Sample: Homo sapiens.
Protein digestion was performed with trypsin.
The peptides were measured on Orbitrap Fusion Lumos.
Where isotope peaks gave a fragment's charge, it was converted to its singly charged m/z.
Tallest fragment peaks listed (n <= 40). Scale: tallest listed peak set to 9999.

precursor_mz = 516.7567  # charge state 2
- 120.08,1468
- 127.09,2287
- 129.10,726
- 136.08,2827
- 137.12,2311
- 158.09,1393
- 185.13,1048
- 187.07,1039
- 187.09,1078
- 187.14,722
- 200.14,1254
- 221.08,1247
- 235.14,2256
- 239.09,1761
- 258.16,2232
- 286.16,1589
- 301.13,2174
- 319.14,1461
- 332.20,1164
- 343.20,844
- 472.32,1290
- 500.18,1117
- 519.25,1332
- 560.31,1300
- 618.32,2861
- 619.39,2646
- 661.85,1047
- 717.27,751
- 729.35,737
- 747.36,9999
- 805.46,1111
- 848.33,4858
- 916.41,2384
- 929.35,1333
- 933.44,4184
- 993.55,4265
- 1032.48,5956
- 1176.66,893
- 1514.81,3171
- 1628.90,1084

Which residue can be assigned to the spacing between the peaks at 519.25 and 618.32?
Here the gap is 99.07, a match for valine (V) with its residue mass of 99.07.

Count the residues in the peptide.
Residues: 8.

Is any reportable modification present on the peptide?
Yes. Modification(s): carbamidomethylation on C5 and a heavy SILAC label on K8.

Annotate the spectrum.
- imm F, 120.08
- y1-H2O, 137.12
- a2, 258.16
- b2, 286.16
- y4, 519.25
- y5, 618.32
- y6-H2O, 729.35
- y6, 747.36
- y7-NH3, 916.41
- y7, 933.44

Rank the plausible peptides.
VWEVC[Carbamidomethyl]FGK[Label:13C(6)15N(2)] (prob. 0.99)

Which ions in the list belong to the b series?
b2.

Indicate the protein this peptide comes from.
Transducin beta-like protein 2 (TBL2, Q9Y4P3), residues 255 to 262.

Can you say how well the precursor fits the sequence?
The calculated m/z equals 516.7568; accordingly, the error equals -0.1 ppm.

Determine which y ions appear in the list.
y4, y5, y6 and y7.